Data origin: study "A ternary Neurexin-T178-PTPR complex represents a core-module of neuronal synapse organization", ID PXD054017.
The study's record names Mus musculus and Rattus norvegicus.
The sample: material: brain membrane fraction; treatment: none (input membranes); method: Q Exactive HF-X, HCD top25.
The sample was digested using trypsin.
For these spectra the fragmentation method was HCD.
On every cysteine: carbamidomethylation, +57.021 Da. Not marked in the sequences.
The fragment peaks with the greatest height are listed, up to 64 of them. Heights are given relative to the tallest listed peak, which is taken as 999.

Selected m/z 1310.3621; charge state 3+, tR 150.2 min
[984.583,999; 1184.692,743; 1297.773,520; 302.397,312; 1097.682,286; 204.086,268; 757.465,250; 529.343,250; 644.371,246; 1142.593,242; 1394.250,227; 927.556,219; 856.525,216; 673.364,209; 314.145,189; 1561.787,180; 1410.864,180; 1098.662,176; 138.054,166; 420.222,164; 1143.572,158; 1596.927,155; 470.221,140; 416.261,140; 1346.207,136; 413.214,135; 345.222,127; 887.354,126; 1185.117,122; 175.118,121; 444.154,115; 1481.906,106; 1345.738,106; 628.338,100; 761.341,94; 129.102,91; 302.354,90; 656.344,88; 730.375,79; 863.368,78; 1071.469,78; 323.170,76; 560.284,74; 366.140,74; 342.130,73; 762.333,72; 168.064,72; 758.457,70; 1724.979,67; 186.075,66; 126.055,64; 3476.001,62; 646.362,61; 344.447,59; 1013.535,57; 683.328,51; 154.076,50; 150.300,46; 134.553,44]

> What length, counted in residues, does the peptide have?
It has 37 residues.

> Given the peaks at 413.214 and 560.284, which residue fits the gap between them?
Peak-to-peak difference 147.070; matches phenylalanine (F), residue mass 147.068.

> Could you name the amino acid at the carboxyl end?
R, that is, arginine.

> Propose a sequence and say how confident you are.
GQQVFLKPDEPPPQPCADSLQDALLSLGAVIDIAGLR
Chance of being right: 0.90

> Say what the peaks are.
984.583 = y10, 1184.692 = y12, 1297.773 = y13, 1097.682 = y11, 757.465 = y7, 529.343 = y5, 644.371 = y6, 1142.593 = b10, 1394.250 = y27 2+, 927.556 = y9, 856.525 = y8, 673.364 = b6, 314.145 = b3, 1561.787 = b14, 1410.864 = y14, 420.222 = PPPQ internal, 1596.927 = y16, 470.221 = KPDE internal, 416.261 = y4, 413.214 = b4, 345.222 = y3, 175.118 = y1, 444.154 = PCAD internal, 1481.906 = y15, 656.344 = b6-NH3, 323.170 = PPQ internal, 560.284 = b5, 342.130 = PDE internal, 758.457 = y7 iso1, 1724.979 = y17, 1013.535 = b9

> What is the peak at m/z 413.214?
The m/z 413.214 peak is b4, meaning the first 4 residues (GQQV), charge 1+.

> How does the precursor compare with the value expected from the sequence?
From the calculated m/z, 1310.3541, an error of +6.1 ppm follows.

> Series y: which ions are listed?
y1, y3, y4, y5, y6, y7, y8, y9, y10, y11, y12, y13, y14, y15, y16, y17 and y27.

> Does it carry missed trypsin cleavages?
Zero.